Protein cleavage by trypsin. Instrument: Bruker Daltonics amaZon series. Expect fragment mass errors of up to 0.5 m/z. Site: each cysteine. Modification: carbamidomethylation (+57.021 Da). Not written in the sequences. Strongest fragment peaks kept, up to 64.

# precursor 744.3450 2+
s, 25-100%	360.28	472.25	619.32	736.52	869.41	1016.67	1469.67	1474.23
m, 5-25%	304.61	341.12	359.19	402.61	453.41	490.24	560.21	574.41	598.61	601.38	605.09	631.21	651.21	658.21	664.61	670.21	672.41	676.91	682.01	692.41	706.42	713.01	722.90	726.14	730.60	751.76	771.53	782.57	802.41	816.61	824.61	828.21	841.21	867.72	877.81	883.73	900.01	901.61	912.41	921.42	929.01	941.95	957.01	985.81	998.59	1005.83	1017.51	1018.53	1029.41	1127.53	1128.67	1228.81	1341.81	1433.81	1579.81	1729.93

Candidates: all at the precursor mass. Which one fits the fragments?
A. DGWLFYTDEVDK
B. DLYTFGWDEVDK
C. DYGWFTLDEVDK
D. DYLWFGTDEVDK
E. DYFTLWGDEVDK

A; DGWLFYTDEVDK. b and y ions matched: 14 for A, 6 for B, 7 for C, 8 for D and 6 for E.

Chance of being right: 99%
Ion assignments: b3-H2O 341.12; b3 359.19; b4 472.25; y4 490.24; b5-H2O 601.38; y5 605.09; b5 619.32; y6 706.42; b6 782.57; y7 869.41; b8 or y8-H2O 998.59; y8 1016.67; y8 13C 1017.51; b9 1127.53; b11 1341.81